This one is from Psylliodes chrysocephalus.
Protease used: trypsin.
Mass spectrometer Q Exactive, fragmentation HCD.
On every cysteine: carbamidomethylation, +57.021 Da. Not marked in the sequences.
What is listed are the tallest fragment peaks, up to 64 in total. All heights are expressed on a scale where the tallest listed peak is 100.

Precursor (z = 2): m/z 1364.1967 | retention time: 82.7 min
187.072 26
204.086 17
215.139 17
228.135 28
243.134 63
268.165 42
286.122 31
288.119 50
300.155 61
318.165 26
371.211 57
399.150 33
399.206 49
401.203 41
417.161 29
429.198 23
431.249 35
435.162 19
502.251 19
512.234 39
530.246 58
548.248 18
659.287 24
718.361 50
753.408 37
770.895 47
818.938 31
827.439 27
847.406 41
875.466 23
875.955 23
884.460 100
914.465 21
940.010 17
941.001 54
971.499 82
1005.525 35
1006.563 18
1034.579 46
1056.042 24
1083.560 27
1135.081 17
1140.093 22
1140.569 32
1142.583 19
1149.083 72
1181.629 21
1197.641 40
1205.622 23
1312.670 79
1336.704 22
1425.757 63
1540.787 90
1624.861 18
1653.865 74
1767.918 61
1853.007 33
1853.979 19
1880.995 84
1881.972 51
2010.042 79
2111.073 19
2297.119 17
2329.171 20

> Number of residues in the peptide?
Its length is 25 residues.

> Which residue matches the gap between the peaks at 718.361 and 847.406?
Gap 129.045: glutamate (E), residue mass 129.043.

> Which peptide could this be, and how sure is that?
- MPGLPTRPAIYDIDLNIETGEIEGL: 0.99

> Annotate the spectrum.
int GE (187.072); int IE-CO (215.139); int LN (228.135); int IE (243.134); int PGL (268.165); b3 (286.122); int ETG (288.119); y3-H2O (300.155); y3 (318.165); a4 (371.211); b4 (399.206); int IETG (401.203); int ETGE (417.161); int GEIE (429.198); y4 (431.249); y7 (718.361); b7 (753.408); b14++ (770.895); b15++ (827.439); y8 (847.406); b16-NH3++ (875.955); b16++ (884.460); b17++ (941.001); b18++ (1005.525); b10 (1034.579); b19++ (1056.042); b21-NH3++ (1140.569); b21++ (1149.083); b11 (1197.641); b22++ (1205.622); b12 (1312.670); b13 (1425.757); b14 (1540.787); b15 (1653.865); b16 (1767.918); a17 (1853.007); b17 (1880.995); b18 (2010.042); b19 (2111.073); y21 (2329.171)